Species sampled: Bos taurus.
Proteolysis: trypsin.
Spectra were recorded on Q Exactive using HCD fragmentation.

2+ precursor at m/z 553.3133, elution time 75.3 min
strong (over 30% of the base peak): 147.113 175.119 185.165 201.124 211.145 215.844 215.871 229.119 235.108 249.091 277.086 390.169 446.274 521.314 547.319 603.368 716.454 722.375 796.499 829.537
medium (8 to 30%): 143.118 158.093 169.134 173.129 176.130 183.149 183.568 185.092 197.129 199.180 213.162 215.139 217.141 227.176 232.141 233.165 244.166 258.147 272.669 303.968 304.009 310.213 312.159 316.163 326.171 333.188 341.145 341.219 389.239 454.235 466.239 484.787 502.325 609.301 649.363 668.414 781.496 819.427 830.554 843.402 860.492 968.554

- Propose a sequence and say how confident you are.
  {"M[Oxidation]ELITILEK": 0.99}

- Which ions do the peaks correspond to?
  147.113 [y1] | 249.091 [a2] | 258.147 [y2-H2O] | 277.086 [b2] | 326.171 [b3-CH4SO] | 389.239 [y3] | 390.169 [b3] | 502.325 [y4] | 521.314 [prec-CH4SO++] | 603.368 [y5] | 716.454 [y6] | 829.537 [y7]

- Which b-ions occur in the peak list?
  b2 and b3.